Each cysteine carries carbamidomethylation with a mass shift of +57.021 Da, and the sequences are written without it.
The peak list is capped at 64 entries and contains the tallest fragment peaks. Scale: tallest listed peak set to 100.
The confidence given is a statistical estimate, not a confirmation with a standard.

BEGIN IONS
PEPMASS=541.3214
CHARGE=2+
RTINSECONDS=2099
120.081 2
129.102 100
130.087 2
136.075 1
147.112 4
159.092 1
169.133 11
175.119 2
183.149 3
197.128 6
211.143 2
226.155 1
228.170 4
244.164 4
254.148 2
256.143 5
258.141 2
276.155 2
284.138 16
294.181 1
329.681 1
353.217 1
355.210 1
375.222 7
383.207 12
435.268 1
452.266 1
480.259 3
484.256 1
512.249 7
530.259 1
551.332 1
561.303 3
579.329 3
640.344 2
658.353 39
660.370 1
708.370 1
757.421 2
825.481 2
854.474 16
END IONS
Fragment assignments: 129.102 -> y1-H2O, 658.353 -> y5, 854.474 -> y7, 383.207 -> int. VPW, 375.222 -> y3, 512.249 -> int. PWVE, 147.112 -> y1, 228.170 -> b2, 579.329 -> int. PVPWV, 561.303 -> y4, 480.259 -> int. PVPW, 130.087 -> y1-NH3, 276.155 -> y2, 757.421 -> y6, 640.344 -> y5-H2O, 211.143 -> b2-NH3, 258.141 -> y2-H2O, 329.681 -> y5 2+, 294.181 -> int. PVP, 159.092 -> immonium W, 708.370 -> int. PVPWVE
Assignment: VKPVPWVEK
Conf.: 0.99
Other candidates: nothing close
Elemental formula: C53H84N12O12; Calculated monoisotopic mass: 1080.6332 Da; Cleavages seen: 7 of 8; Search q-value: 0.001; Protein: Replication factor C subunit 4 (Rfc4, Q99J62); Residues: 35-43; Species: Mus musculus; Observed mass: 1080.628 Da; Order not shown by the fragments: V1-K2

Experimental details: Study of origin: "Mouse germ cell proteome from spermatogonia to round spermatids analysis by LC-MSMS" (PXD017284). Derived from Mus musculus. The sample: material: male germ cells; fraction: fraction 4. Protease used: trypsin. Fragmentation by HCD; spectra measured on Q Exactive HF.